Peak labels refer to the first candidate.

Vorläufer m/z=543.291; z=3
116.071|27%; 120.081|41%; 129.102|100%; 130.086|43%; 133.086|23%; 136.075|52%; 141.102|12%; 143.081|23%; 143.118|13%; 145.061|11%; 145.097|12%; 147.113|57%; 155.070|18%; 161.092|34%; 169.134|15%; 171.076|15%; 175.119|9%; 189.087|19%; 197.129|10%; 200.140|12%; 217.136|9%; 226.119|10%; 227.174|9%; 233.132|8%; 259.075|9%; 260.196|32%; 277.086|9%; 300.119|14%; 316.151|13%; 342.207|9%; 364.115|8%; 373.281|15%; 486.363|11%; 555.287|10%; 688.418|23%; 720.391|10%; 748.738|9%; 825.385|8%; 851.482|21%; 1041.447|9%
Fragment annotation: y1 147.113, y2 260.196, y3 373.281, y4 486.363, y6 688.418, y7 851.482, y12++ 720.391, b2 189.087, y1-H2O 129.102, y1-NH3 130.086, b2-H2O 171.076, b3-H2O 300.119, a2 161.092, int AK 200.140, int IL 227.174, int EM(ox)-H2O 259.075, int EM(ox) 277.086, int SDI 316.151, int SEM(ox) 364.115, immonium Y 136.075
Best hit: TSEM(ox)LAKYSDILLK, probability 99%
Modifications: oxidation on M4; Molecular formula: C72H122N16O24S; Theoretical neutral mass: 1626.8539 Da; Share of listed intensity explained: 64%; Source protein: Cell division control protein 53 (CDC53, Q12018); Neutral mass: 1626.851 Da; Stretches of unproven order: T1-S2, E3-K7, S9-D10

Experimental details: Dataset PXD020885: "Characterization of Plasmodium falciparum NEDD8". Derived from Saccharomyces cerevisiae. Recorded for this sample: strain: BY4741; material: anti-HA immunoprecipitate of cell lysate; genotype: rub1 deletion expressing HA-tagged yeast Rub1; treatment: anti-HA immunoprecipitation; medium: YPD; extract: in-gel tryptic digest. The digesting enzyme was trypsin. For these measurements the instrument was Q Exactive HF and fragmentation was done by HCD.